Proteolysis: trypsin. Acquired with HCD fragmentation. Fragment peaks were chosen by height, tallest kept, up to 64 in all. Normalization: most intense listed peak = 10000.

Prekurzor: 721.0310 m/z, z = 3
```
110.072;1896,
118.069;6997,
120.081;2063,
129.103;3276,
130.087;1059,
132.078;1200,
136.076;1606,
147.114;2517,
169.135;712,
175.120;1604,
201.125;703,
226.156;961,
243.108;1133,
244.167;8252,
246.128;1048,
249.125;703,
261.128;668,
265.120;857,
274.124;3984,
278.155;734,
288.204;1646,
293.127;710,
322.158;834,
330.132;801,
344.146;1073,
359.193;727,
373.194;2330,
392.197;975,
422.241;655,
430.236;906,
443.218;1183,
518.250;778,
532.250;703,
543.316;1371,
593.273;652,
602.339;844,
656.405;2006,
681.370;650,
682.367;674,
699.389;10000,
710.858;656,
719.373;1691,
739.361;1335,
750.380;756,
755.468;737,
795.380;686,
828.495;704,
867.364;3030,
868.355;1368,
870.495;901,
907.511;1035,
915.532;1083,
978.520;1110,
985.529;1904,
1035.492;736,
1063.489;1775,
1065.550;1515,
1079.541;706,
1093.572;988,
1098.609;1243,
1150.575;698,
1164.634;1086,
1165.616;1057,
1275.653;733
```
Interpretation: NQEVHSN[Deamidated]GPVLDDVLLADPK
Confidence: good
Modified residues: deamidation on N7; Chemical formula: C93H149N25O34; Calculated mass: 2160.0699 Da; Bond coverage: 12 of 19; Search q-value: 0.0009; Measured neutral mass: 2160.071 Da
Ion assignments:
```
110.072;1896 imm H,
118.069;6997 ?,
120.081;2063 ?,
129.103;3276 y1-H2O,
130.087;1059 y1-NH3,
132.078;1200 ?,
136.076;1606 ?,
147.114;2517 y1,
169.135;712 ?,
175.120;1604 ?,
201.125;703 ?,
226.156;961 y2-H2O,
243.108;1133 b2,
244.167;8252 y2,
246.128;1048 ?,
249.125;703 ?,
261.128;668 ?,
265.120;857 ?,
274.124;3984 ?,
278.155;734 ?,
288.204;1646 ?,
293.127;710 ?,
322.158;834 ?,
330.132;801 internal DDV,
344.146;1073 internal LDD,
359.193;727 y3,
373.194;2330 ?,
392.197;975 ?,
422.241;655 ?,
430.236;906 y4,
443.218;1183 internal VLDD,
518.250;778 ?,
532.250;703 b10 2+,
543.316;1371 y5,
593.273;652 ?,
602.339;844 ?,
656.405;2006 y6,
681.370;650 ?,
682.367;674 ?,
699.389;10000 ?,
710.858;656 ?,
719.373;1691 ?,
739.361;1335 ?,
750.380;756 ?,
755.468;737 y7,
795.380;686 ?,
828.495;704 ?,
867.364;3030 b8,
868.355;1368 ?,
870.495;901 y8,
907.511;1035 ?,
915.532;1083 ?,
978.520;1110 ?,
985.529;1904 y9,
1035.492;736 a10,
1063.489;1775 b10,
1065.550;1515 ?,
1079.541;706 ?,
1093.572;988 ?,
1098.609;1243 y10,
1150.575;698 ?,
1164.634;1086 ?,
1165.616;1057 ?,
1275.653;733 ?
```